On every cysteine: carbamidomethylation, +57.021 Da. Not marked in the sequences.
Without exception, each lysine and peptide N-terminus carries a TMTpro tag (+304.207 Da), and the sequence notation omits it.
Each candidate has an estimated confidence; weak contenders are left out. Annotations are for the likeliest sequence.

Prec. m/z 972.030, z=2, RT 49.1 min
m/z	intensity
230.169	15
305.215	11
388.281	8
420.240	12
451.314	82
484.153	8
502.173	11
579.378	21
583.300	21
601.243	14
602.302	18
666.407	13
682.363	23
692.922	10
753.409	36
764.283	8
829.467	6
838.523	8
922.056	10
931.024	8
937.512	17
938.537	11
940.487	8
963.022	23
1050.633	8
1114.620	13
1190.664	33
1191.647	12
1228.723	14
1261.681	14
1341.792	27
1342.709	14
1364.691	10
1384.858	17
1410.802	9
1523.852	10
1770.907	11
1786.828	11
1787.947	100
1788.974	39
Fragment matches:
  451.314 y1 +K
  579.378 y2 +Q
  1190.664 y8
  1523.852 y11 +YVA
  420.240 b1 +D
  583.300 b2 +Y
  682.363 b3 +V
  753.409 b4 +A
  1364.691 b10
  963.022 parent-H2O 2+
  305.215 whole tag
Rank 1: DYVAPTANLDQK, 0.99
Theoretical neutral mass: 1942.0657 Da
Matched intensity: 38%
Residues the ladder does not order: P5-D10

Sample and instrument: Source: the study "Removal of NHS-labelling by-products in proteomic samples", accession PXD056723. The study's record names Homo sapiens and Bos taurus. Proteins were proteolysed with trypsin. Peptides were fragmented with HCD and the spectra were recorded on Orbitrap Ascend.